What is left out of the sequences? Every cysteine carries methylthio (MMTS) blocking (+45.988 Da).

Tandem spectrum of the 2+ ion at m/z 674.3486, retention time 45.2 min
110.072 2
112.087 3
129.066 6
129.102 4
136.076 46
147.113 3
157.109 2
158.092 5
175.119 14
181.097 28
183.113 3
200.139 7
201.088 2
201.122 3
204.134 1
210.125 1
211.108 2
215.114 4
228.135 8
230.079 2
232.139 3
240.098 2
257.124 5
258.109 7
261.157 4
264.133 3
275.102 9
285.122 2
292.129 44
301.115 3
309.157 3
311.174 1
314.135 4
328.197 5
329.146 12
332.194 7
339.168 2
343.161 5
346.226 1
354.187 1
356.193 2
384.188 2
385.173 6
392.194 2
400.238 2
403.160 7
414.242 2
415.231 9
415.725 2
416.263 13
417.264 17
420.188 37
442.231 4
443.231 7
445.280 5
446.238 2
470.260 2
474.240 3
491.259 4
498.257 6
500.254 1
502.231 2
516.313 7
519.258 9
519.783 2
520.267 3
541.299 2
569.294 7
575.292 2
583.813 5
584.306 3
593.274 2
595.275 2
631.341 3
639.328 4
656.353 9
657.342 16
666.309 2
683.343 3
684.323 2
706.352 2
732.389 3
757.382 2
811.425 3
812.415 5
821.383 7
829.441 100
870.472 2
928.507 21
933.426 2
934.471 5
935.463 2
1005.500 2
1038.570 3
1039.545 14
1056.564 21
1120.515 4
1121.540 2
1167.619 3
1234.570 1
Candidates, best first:
1) YQQVPTDALANK (prob. 99%)
Chemical formula: C59H94N16O20
Calculated mass: 1346.6830 Da
Matched intensity: 63%
Bond coverage: 10 of 11
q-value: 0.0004
Neutral mass: 1346.683 Da
Residues the ladder does not order: Y1-Q2
Ion assignments: 829.441 y8, 136.076 immonium Y, 292.129 b2, 420.188 b3, 1056.564 y10, 928.507 y9, 1039.545 y10-NH3, 415.231 y8++, 275.102 b2-NH3, 519.258 b4, 228.135 internal-QV, 200.139 internal-QV-CO, 332.194 y3, 569.294 internal-PTDALA, 403.160 b3-NH3, 516.313 y5, 498.257 internal-PTDAL, 385.173 internal-PTDA, 812.415 y8-NH3, 583.813 y11-H2O++, 257.124 internal-QQ, 445.280 y4, 129.102 y1-H2O, 261.157 y2, 491.259 a4, 314.135 internal-PTD, 1038.570 y10-H2O, 631.341 y6, 811.425 y8-H2O, 264.133 a2, 147.113 y1, 732.389 y7, 584.306 y11-NH3++, 520.267 y10-NH3++, 502.231 b4-NH3, 356.193 internal-QQV, 519.783 y10-H2O++, 392.194 a3

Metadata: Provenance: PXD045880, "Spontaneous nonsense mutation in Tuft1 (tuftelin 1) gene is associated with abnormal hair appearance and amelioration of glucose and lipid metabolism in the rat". Sample organism: Rattus norvegicus. Sample conditions: strain: BXH6 recombinant inbred; material: liver; genotype: Tuft1 nonsense mutant. The proteins had been digested by trypsin. Recorded with HCD fragmentation (instrument: Orbitrap Exploris 480).